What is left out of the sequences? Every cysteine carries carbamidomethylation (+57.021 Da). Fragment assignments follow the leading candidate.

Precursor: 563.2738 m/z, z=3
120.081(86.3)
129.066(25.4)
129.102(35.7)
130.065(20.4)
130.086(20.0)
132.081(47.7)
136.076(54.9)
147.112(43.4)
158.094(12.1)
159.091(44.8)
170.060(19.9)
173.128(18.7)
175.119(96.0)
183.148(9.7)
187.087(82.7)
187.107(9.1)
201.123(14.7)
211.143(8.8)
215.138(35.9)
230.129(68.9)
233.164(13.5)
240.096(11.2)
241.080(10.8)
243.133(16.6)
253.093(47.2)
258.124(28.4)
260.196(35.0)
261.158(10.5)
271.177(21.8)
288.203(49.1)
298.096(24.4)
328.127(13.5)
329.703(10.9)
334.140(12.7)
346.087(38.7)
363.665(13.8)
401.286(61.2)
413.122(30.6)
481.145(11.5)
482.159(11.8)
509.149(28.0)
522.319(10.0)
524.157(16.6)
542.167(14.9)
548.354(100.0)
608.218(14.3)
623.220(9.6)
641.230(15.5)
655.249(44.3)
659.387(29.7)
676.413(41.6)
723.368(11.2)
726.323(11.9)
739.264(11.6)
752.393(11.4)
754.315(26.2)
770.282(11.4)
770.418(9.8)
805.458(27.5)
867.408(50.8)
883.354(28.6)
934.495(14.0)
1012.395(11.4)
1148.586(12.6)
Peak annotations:
548.354,y4
175.119,y1
120.081,imm F
401.286,y3
288.203,y2
253.093,int. HD
655.249,b5
676.413,y5
215.138,a2
413.122,int. CHD
659.387,y5-NH3
883.354,b7
805.458,y6
754.315,b6
298.096,int. CH
271.177,y2-NH3
243.133,b2
542.167,int. ECHD
934.495,y7
233.164,int. FI-CO
328.127,b5++
1148.586,y9
158.094,y1-NH3
726.323,a6
1012.395,b8
261.158,int. FI
Sequences that fit:
1. LECHDVEEQFILR: 0.99
Formula: C73H114N20O24S
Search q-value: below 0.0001
Source protein: Transcription initiation factor TFIID subunit 7-like (Taf7l, Q9D3R9)
Residues: 101-113
Residues whose order the peaks leave open: L1-E2, C3-H4

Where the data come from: The origin of the sample is Mus musculus. Sample details: material: male germ cells; time: round spermatids; fraction: fraction 1. The protease here was trypsin. Acquisition details: instrument Q Exactive HF, fragmentation HCD.